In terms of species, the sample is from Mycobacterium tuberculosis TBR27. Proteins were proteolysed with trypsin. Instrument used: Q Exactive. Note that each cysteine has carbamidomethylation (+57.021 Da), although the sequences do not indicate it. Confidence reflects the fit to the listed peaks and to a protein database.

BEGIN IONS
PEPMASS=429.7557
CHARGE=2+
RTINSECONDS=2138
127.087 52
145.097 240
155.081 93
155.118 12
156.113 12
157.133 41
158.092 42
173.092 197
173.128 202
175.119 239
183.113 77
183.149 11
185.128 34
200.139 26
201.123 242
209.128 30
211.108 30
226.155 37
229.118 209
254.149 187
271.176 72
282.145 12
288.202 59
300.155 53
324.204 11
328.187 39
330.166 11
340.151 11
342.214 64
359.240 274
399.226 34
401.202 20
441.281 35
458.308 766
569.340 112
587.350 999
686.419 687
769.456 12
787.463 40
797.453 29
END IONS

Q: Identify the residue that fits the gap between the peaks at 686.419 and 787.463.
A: A gap of 101.044 fits threonine (T), residue mass 101.048.

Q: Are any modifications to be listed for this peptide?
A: No, none.

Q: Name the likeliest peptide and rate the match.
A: ATVLDALR
How sure: firm
Next best: n/a

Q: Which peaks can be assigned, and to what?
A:
a2+ 145.097
b2-H2O+ 155.081
AL-CO internal 157.133
y1-NH3+ 158.092
b2+ 173.092
TV-CO internal 173.128
y1+ 175.119
TV-H2O internal 183.113
AL internal 185.128
TV internal 201.123
LD internal 229.118
b3-H2O+ 254.149
y2-NH3+ 271.176
y2+ 288.202
LDA internal 300.155
VLD internal 328.187
y3-NH3+ 342.214
y3+ 359.240
VLDA internal 399.226
y5-H2O+ 569.340
y5+ 587.350
y6+ 686.419
y7-H2O+ 769.456
y7+ 787.463

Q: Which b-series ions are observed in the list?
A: b2.

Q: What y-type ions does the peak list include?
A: y1, y2, y3, y5, y6 and y7.